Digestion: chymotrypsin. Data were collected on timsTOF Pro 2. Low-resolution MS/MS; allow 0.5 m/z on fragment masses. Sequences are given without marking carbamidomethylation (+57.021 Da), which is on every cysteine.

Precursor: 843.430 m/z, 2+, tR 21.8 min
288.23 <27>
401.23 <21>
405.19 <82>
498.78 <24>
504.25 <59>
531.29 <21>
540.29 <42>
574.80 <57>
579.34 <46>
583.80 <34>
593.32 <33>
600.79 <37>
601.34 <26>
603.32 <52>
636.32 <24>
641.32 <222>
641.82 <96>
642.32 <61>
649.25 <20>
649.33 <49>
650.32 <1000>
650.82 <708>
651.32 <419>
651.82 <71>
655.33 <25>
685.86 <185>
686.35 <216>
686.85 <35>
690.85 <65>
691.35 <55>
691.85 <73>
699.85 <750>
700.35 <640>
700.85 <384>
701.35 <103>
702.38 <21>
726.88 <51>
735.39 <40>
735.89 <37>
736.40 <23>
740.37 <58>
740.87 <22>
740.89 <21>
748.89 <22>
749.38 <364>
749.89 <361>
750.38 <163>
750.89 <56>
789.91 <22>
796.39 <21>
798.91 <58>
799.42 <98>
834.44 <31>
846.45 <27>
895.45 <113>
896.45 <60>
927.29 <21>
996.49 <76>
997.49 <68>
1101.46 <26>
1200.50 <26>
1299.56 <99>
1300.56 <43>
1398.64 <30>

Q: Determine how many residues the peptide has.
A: Residues: 17.

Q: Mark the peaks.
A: y3 +VVA at 288.23, b6 at 579.34, b8 +CG at 796.39, b9 +V at 895.45, b10 +T at 996.49, b13 +TSD at 1299.56, b13^2 at 650.32, b14 +V at 1398.64, b14^2 at 699.85, b15^2 +V at 749.38, b13-H2O^2 at 641.32, prec-H2O^2 at 834.44, b9 iso1 at 896.45, b13 iso1 at 1300.56

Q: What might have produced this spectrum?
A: VVTAAHCGVTTSDVVVA [99%]

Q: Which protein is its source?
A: Chymotrypsinogen B (P00767, Bos taurus), residues 52 to 68; the same sequence is also encoded elsewhere (other genes: 1).

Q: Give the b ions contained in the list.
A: b6, b8, b9, b10, b13, b14 and b15.